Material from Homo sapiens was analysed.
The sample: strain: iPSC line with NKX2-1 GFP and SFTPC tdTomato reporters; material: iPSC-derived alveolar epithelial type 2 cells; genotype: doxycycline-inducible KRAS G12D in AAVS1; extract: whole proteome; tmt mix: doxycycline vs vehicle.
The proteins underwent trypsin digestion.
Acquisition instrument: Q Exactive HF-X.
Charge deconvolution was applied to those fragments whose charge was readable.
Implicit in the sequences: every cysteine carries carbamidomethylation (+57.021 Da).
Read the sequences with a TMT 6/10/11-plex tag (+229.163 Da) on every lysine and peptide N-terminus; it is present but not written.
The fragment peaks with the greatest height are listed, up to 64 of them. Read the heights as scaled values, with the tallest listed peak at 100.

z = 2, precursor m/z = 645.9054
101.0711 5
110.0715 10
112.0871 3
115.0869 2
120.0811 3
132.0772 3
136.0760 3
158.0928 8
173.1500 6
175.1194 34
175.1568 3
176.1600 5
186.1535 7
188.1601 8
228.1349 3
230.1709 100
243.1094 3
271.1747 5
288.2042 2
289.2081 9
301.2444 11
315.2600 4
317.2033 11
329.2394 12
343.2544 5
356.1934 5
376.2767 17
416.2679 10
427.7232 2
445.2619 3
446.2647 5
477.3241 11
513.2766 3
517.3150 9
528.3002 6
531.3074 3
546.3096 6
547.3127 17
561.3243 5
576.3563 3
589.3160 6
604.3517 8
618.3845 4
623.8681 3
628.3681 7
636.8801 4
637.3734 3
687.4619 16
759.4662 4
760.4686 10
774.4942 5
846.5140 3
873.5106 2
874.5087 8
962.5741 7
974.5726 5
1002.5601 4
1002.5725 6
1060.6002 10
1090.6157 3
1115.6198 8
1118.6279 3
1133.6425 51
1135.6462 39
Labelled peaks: cleaved tag at 230.1709 | a1 at 301.2444 | b1 at 329.2394 | y1 at 376.2767 | b2 at 416.2679 | y2 at 477.3241 | b3 at 517.3150 | a4 at 576.3563 | b4 at 604.3517 | y4 at 687.4619 | y5 at 774.4942 | y7 at 962.5741
Proposed peptide: VSTSPLTK
Certainty: confident
Other candidates: none
Modifications: only the fixed ones | Elemental formula: C52[13C]8H105N11[15N]2O17 | Calculated mass: 1289.7960 Da | Mass error: +0.2 ppm | Matched intensity: 35% | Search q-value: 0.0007 | Taxon: Homo sapiens | Residues whose order the peaks leave open: P5-L6